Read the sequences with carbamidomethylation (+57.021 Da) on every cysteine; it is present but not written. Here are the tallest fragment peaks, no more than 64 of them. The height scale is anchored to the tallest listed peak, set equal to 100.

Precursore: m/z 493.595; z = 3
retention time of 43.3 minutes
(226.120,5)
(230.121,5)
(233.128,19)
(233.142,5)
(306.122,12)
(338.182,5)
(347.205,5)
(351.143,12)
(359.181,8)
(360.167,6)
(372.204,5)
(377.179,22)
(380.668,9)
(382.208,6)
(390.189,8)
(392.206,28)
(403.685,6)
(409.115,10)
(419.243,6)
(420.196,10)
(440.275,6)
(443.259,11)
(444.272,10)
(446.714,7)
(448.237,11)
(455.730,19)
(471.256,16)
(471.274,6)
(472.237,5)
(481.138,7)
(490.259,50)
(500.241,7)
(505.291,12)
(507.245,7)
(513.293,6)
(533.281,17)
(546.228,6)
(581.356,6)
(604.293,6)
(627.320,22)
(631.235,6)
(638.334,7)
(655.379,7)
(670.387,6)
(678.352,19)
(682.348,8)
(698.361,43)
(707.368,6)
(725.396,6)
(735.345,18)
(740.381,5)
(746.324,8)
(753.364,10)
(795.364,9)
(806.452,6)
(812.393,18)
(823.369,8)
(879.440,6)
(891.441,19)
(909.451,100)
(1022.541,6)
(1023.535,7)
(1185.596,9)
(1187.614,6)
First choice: VPPYLPNAHLSDR, 0.99
Backbone bonds with an ion: 8 of 12
Order not shown by the fragments: V1-P3, S11-R13
Interpreted peaks: y3 377.18, y4 490.26, y5 627.32, y6 698.36, y7 812.39, y8 909.45, y9 1022.54, y10 1185.60, y7-NH3 795.36, y8-H2O 891.44, y8-NH3++ 446.71, int HLS 338.18, int PNAH 420.20, int PPYL 471.26, int PNAHL 533.28, y9 iso1 1023.54

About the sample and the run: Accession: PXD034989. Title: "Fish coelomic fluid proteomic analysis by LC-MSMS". Digested with trypsin. Measurements were performed with timsTOF Pro as the instrument.